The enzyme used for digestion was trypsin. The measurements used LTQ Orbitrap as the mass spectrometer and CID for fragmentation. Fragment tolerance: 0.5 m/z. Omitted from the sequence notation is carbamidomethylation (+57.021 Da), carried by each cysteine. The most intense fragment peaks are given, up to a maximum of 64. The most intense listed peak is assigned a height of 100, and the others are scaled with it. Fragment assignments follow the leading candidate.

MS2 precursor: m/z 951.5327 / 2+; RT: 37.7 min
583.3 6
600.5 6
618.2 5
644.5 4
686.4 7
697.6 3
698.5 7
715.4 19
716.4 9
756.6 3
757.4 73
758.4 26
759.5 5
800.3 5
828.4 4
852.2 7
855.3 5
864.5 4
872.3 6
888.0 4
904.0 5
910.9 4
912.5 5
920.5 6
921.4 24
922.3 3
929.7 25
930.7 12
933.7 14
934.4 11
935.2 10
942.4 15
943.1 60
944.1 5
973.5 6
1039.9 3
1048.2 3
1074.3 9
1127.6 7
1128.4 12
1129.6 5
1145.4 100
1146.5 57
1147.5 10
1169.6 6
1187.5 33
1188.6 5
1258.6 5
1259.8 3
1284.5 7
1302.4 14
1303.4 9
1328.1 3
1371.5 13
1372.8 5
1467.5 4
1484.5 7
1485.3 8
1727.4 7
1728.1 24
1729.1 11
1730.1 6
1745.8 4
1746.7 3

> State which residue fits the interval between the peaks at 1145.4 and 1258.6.
gap=113.2; residue=leucine or isoleucine (L/I); residue mass=113.1

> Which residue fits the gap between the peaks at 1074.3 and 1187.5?
The gap comes to 113.2. The residue that fits is leucine or isoleucine (L/I), residue mass 113.1.

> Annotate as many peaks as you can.
b_5-NH3 = 583.3, b_6-NH3 = 698.5, b_6 = 715.4, b_6 iso1 = 716.4, y_6 = 757.4, y_6 iso1 = 758.4, b_7 = 828.4, y_7-NH3 = 855.3, y_7 = 872.3, b_8-NH3 = 912.5, prec-H2O^2+ = 942.4, y_8 = 973.5, y_9 = 1074.3, b_10-H2O = 1127.6, b_10-NH3 = 1128.4, b_10-NH3 iso1 = 1129.6, b_10 = 1145.4, b_10 iso1 = 1146.5, y_10-H2O = 1169.6, y_10 = 1187.5, y_10 iso1 = 1188.6, b_11 = 1258.6, b_11 iso1 = 1259.8, y_11-H2O = 1284.5, y_11 = 1302.4, y_11 iso1 = 1303.4, b_12 = 1371.5

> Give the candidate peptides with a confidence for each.
KAMLRDLTTDLLINER
Chance of being right: 0.99
Competing matches: none

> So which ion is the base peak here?
The ion b_10 gives the peak at m/z 1145.4; it corresponds to the first 10 residues (KAMLRDLTTD), charge 1+.